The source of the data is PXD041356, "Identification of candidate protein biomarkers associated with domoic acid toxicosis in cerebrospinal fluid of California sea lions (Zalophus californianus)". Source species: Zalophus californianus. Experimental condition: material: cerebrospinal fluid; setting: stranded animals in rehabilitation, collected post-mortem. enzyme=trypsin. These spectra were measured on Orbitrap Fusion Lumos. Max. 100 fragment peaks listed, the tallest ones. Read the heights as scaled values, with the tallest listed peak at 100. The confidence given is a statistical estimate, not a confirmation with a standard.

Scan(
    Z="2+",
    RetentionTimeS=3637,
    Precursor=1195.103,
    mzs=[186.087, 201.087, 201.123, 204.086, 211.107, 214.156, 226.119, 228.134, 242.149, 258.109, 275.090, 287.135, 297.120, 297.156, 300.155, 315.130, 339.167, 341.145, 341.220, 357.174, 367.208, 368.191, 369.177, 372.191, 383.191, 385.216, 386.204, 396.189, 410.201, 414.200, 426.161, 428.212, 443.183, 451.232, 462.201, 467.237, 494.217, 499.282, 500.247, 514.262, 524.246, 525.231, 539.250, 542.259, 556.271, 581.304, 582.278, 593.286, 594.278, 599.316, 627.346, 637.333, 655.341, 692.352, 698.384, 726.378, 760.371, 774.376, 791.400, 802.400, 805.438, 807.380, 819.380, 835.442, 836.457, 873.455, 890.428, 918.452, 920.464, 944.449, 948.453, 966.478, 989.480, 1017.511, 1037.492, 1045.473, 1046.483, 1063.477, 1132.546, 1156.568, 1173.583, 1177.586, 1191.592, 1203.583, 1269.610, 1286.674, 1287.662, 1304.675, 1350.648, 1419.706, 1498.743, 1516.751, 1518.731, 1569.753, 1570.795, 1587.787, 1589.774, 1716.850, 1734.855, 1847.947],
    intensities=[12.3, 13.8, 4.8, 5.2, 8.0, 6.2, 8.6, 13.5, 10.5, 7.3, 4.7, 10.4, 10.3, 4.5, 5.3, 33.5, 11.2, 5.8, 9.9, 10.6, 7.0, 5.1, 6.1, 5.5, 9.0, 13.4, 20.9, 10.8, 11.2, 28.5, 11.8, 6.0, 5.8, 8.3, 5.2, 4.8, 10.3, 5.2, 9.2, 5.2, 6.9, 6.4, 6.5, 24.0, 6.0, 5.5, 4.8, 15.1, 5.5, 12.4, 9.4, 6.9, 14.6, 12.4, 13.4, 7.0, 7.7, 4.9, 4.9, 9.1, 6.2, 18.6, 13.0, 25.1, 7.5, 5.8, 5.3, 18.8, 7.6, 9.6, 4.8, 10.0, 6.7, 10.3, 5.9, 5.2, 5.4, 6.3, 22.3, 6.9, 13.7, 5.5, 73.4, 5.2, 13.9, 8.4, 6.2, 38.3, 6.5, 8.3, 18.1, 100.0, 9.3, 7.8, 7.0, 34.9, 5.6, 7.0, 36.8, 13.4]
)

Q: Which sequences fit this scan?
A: {"GGAEVQIFAPDIPQMHVVDHTK": "99%"}

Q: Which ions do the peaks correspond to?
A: 186.087 b3; 201.087 internal AE; 214.156 internal QI-CO; 226.119 internal PQ; 228.134 internal VQ; 242.149 internal QI; 258.109 internal GAE; 287.135 a4; 297.120 b4-H2O; 300.155 internal AEV; 315.130 b4; 341.220 internal VQI; 367.208 y3-H2O; 368.191 y3-NH3; 385.216 y3; 386.204 a5; 396.189 b5-H2O; 414.200 b5; 428.212 internal AEVQ; 451.232 internal HVVD; 494.217 internal PQMH; 500.247 y4; 514.262 a6; 524.246 b6-H2O; 525.231 b6-NH3; 542.259 b6; 581.304 y5-H2O; 593.286 internal PQMHV; 599.316 y5; 627.346 a7; 637.333 b7-H2O; 655.341 b7; 692.352 internal PQMHVV; 698.384 y6; 802.400 b8; 835.442 y7; 873.455 b9; 966.478 y8; 1173.583 y10-H2O; 1191.592 y10; 1286.674 y11-H2O; 1287.662 y11-NH3; 1304.675 y11; 1419.706 y12; 1498.743 y13-H2O; 1516.751 y13; 1587.787 y14; 1716.850 y15-H2O; 1734.855 y15; 1847.947 y16

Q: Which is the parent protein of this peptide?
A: Glutamine amidotransferase-like class 1 domain-containing protein 3A, mitochondrial isoform X1 (GATD3A, A0A6J2C664), residues 69 to 90.